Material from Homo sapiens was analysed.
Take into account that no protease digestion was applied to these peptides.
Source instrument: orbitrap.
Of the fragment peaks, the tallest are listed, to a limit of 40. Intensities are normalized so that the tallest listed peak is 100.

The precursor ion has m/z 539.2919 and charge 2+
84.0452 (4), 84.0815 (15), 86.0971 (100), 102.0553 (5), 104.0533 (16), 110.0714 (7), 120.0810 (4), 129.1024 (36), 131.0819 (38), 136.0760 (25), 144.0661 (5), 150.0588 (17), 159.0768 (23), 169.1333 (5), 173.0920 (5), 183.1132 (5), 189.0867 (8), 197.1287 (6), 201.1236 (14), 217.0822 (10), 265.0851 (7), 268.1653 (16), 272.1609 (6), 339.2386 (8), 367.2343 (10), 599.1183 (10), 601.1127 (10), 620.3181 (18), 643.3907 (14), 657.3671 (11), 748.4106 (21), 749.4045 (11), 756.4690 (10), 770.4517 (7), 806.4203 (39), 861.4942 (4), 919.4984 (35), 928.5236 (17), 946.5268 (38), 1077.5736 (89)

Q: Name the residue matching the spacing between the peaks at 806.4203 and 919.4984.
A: Between the peaks lies a gap of 113.0781, matching leucine or isoleucine (L/I), for which the residue mass is 113.0841.

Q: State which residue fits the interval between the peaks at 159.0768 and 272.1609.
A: The match is leucine or isoleucine (L/I): gap 113.0841, residue mass 113.0841.

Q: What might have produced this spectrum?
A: SAISRKLGDM, probability 99%

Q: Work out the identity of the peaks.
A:
y1 150.0588
y2 265.0851
y7 806.4203
y8 919.4984
b2 159.0768
b3 272.1609
b6 643.3907
b7 756.4690
b9 928.5236
a2 131.0819
parent 1077.5736
int IS-H2O 183.1132
int IS 201.1236
Imm-K-NH3 84.0815
Imm-L/I 86.0971
Imm-M 104.0533